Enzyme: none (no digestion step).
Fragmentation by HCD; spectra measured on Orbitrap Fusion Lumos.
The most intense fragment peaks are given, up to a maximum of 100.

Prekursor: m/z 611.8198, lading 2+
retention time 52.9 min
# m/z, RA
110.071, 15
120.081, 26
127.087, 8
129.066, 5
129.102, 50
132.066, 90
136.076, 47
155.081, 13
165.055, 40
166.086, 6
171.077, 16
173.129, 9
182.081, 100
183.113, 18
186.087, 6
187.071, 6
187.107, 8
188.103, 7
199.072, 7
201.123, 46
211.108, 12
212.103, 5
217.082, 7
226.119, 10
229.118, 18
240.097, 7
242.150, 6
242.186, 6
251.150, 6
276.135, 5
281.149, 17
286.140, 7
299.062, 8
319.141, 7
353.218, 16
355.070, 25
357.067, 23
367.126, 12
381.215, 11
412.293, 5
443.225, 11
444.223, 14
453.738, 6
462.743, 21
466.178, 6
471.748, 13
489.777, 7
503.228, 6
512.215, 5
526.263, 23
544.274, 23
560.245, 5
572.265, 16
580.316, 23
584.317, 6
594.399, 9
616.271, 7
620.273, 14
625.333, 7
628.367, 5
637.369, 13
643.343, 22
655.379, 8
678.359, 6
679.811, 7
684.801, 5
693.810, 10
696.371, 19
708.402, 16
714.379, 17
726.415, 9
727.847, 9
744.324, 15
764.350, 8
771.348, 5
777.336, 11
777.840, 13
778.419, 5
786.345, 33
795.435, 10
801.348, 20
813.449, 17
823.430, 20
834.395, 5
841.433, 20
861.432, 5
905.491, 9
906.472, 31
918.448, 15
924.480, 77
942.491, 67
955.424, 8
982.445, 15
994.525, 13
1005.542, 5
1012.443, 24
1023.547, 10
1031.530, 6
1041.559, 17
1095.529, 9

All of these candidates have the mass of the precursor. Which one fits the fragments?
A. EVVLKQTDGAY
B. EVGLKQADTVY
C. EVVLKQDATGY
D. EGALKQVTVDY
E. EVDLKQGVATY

B
Count the b and y ions that match: 4 for A, 10 for B, 4 for C, 4 for D and 4 for E.

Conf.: 0.99
Fragment annotation: y1 (182.081), y2 (281.149), y9 (994.525), b2 (229.118), b3 (286.140), b6 (655.379), b7 (726.415), b9 (942.491), b9^2+ (471.748), b10 (1041.559), b2-H2O (211.108), b4-H2O (381.215), b6-H2O (637.369), b7-H2O (708.402), b8-H2O (823.430), b9-H2O (924.480), b9-H2O^2+ (462.743), b10-H2O (1023.547), a2 (201.123), int(KQAD) (443.225), imm. Y (136.076)
Probably mixed in: KLFQQIM[Oxidation]HY, charge 2, m/z 612.32; its peaks: b2 (242.186), y2 (319.141), y3 (466.178), b7 (905.491), y7 (982.445), y8 (1095.529)